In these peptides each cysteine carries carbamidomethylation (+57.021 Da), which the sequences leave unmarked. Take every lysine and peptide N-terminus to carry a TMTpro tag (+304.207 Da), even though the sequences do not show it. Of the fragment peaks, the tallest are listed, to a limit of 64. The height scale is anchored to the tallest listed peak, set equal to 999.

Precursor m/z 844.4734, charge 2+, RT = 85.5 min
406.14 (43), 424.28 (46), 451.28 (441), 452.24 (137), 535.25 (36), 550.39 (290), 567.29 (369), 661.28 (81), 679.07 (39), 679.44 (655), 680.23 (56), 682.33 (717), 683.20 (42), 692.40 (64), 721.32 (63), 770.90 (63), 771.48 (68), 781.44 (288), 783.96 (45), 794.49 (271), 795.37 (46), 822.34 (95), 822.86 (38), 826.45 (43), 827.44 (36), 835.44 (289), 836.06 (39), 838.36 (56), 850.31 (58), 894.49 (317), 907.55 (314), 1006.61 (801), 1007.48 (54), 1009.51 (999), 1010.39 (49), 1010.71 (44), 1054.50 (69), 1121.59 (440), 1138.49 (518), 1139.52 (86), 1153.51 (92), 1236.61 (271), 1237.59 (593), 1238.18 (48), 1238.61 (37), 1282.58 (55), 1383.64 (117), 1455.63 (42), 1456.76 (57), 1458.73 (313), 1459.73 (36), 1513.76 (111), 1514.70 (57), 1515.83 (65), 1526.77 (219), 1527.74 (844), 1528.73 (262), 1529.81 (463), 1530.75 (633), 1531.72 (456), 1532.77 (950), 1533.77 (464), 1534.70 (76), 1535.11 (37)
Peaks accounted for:
a1+: 424.28
y1+: 451.28
b1+: 452.24
y2+: 550.39
b2+: 567.29
y3+: 679.44
b3+: 682.33
b3+ isotope: 683.20
b4+: 781.44
y4+: 794.49
y4+ isotope: 795.37
prec-H2O++: 835.44
b5+: 894.49
y5+: 907.55
y6+: 1006.61
y6+ isotope: 1007.48
b6+: 1009.51
b6+ isotope: 1010.39
y7+: 1121.59
b7+: 1138.49
b7+ isotope: 1139.52
y8+: 1236.61
b8+: 1237.59
Potential peptides:
1. FDDVLDEVK [80%]
2. FDDVIDEVK [20%]

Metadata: The sample under study is from Streptomyces formicae. The sample: material: whole-cell biomass; medium: SFM agar; time: 5 days growth. The digest was prepared with trypsin. The measurements used Orbitrap Eclipse as the mass spectrometer and CID for fragmentation. The fragment scans are low resolution (about ±0.5 m/z).